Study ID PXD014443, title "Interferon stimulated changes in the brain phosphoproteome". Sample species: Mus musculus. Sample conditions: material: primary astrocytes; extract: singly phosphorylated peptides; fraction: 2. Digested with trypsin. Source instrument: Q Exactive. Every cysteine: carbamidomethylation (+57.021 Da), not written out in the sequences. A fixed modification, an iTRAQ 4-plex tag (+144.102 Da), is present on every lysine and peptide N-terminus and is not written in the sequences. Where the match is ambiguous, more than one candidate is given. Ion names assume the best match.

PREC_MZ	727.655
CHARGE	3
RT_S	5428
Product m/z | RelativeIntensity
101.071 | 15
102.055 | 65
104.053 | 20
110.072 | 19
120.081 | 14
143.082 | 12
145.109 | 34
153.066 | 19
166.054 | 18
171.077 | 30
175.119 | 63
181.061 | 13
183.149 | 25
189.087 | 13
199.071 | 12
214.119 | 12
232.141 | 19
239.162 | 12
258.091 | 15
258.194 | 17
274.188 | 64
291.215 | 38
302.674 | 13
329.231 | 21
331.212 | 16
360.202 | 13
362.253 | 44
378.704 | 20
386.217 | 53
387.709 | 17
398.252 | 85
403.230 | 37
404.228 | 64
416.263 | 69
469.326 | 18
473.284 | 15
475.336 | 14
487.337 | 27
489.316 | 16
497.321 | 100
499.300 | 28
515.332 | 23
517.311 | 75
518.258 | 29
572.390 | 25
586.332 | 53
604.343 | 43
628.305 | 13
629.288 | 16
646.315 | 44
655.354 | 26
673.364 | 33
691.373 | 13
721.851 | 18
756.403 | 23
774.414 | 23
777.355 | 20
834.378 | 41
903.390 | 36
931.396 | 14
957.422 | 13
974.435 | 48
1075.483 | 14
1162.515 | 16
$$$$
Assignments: y1 = 175.119, y2 = 274.188, y3 = 403.230, y4 = 518.258, y5 = 646.315, y6 = 777.355, y7 = 834.378, b1 = 232.141, b3 = 404.228, b4 = 517.311, b5 = 604.343, b6 = 691.373, y5-18 = 628.305, y5-17 = 629.288, y9-98 = 974.435, y10-98 = 1075.483, y11-98 = 1162.515, b3-18 = 386.217, b4-18 = 499.300, b5-18 = 586.332, b6-18 = 673.364, b7-18 = 774.414, a4 = 489.316, int. ST-18 = 171.077, int. ST = 189.087, Q immonium = 101.071, E immonium = 102.055, M immonium = 104.053, tag ion = 145.109
Best hit: SATLSSTESTAS[+79.9663]GMQDEVR
Certainty: 98%
Mods: phosphorylation on S12 | Elemental formula: C80[13C]3H142N24[15N]O39PS | Taxon: Mus musculus | Neutral mass: 2179.943 Da | Order not shown by the fragments: A2-T3, T7-S12